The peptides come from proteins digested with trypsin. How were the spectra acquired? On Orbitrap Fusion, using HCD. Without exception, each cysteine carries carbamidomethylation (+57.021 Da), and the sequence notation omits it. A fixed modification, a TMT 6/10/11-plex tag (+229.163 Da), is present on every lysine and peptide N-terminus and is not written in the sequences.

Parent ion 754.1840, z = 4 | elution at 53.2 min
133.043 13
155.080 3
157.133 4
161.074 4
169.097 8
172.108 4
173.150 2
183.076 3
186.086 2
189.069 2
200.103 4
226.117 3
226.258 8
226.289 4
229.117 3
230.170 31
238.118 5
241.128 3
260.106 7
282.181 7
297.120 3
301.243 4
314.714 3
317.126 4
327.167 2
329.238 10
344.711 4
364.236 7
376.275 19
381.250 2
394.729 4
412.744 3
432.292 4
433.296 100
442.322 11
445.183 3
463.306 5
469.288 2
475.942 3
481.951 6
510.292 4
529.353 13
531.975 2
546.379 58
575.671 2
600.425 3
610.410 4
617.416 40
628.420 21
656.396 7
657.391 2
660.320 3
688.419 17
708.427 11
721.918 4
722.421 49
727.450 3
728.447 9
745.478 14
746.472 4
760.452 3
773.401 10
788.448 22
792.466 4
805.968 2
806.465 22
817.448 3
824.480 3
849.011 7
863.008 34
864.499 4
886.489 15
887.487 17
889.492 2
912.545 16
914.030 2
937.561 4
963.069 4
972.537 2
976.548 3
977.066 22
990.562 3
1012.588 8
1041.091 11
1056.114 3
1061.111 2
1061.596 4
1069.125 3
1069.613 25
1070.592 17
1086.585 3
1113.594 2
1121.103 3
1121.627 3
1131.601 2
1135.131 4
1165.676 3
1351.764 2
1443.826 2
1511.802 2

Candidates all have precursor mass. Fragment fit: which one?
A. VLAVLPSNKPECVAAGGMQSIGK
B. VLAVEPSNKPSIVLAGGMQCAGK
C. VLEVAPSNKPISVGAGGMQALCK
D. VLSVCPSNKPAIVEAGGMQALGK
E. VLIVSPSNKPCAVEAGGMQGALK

Option D, VLSVCPSNKPAIVEAGGMQALGK. Series b and y, matched ions: 6 for A, 4 for B, 3 for C, 24 for D and 14 for E.

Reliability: 99%
Marked peaks:
376.275  y1 +K
433.296  y2 +G
546.379  y3 +L
617.416  y4 +A
745.478  y5 +Q
990.562  y8 +GGM
1061.596  y9 +A
329.238  b1 +V
442.322  b2 +L
529.353  b3 +S
628.420  b4 +V
788.448  b5 +C
972.537  b7 +PS
1086.585  b8 +N
1443.826  b9 +K
722.421  b9++
806.465  b11++ +PA
863.008  b12++ +I
912.545  b13++ +V
977.066  b14++ +E
1012.588  b15++ +A
1041.091  b16++ +G
1069.613  b17++ +G
1135.131  b18++ +M
728.447  y5-NH3
1056.114  y17-H2O++
610.410  b4-H2O
301.243  a1
600.425  a4
760.452  a5
161.074  GM-CO internal
169.097  PA internal
172.108  QA-CO internal
186.086  AGG internal
189.069  GM internal
200.103  QA internal
229.117  VE internal
260.106  VC internal
282.181  PAI internal
317.126  GMQ internal
381.250  PAIV internal
510.292  PAIVE internal
824.480  PSNKPA internal
133.043  imm. C(cam)
230.170  tag ion